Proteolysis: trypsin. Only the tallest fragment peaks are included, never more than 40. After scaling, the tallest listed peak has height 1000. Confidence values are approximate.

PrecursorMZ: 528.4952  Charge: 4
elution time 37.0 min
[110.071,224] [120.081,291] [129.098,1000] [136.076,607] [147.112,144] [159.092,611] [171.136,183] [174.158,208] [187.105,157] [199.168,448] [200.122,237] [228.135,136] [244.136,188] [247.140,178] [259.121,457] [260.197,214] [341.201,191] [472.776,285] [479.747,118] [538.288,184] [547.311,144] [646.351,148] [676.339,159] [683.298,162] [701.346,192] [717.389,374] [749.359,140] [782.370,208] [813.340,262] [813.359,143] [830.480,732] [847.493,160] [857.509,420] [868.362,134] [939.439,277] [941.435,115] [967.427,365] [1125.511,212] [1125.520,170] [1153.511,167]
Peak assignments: 260.197 = y2 +KL, 538.288 = y4 +YD, 701.346 = y5 +Y, 813.359 = b7, 967.427 = b9 +PG, 1153.511 = b10 +W, 941.435 = y7-NH3, 749.359 = b7-CH4SO, 939.439 = a9, 1125.520 = a10, 110.071 = H immonium, 136.076 = Y immonium, 159.092 = W immonium
Leading candidate: HGM(ox)KDEVPGWQEYYDKL
Assignment confidence: 90%
Mods: oxidation on M3 | Formula: C95H135N23O30S | Monoisotopic mass: 2109.9466 Da | Explained intensity: 32% | Backbone bonds with an ion: 6 of 16 | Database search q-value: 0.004